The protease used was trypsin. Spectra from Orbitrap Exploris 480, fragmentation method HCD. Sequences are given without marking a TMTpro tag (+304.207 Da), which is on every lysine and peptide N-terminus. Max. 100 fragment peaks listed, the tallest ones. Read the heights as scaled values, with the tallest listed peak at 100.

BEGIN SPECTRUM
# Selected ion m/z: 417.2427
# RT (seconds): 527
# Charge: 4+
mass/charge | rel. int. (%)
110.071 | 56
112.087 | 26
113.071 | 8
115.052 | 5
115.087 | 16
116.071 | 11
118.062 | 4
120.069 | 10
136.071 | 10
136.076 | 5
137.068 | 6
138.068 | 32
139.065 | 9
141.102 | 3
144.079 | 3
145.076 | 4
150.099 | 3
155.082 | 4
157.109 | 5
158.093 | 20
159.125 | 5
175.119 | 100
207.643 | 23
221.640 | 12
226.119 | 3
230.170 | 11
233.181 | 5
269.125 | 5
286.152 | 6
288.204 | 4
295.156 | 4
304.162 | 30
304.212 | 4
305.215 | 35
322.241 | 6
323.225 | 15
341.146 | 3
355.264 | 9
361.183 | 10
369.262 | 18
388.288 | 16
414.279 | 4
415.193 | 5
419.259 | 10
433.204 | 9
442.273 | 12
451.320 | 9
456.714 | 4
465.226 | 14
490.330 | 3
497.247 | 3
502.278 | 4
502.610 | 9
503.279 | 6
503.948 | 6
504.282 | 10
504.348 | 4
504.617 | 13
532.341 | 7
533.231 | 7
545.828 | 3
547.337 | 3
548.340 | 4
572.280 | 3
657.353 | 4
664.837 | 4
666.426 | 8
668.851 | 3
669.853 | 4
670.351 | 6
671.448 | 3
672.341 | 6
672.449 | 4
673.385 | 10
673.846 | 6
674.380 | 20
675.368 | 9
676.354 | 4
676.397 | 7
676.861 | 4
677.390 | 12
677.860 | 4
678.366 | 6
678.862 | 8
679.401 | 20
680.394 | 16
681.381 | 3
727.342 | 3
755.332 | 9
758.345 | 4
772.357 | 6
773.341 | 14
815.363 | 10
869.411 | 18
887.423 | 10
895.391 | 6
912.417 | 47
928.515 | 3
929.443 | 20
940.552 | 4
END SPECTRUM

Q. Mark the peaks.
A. [(175.119, "y1"), (912.417, "y8-NH3"), (305.215, "cleaved tag"), (304.162, "y2"), (112.087, "R-NH3 immonium"), (929.443, "y8"), (158.093, "y1-NH3"), (369.262, "b1^2"), (465.226, "y8^2"), (673.385, "b7-NH3^2"), (815.363, "y7-NH3"), (433.204, "y3"), (286.152, "y2-H2O"), (157.109, "y1-H2O"), (415.193, "y3-H2O"), (758.345, "y6-NH3"), (456.714, "y8-NH3^2"), (295.156, "y4^2"), (572.280, "y4-NH3"), (341.146, "internal-PGGE"), (497.247, "internal-PGGER")]

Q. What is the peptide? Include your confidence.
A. KPGGEREER
Estimated confidence: 99%

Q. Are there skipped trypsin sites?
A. The chain stayed uncut after R6, which makes 1.

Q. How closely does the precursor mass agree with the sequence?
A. The expected m/z is 417.2437, making the error -2.3 ppm.

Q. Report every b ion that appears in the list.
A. b1.

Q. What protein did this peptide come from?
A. Nucleolar transcription factor 1 (UBTF, P17480), residues 470 to 478.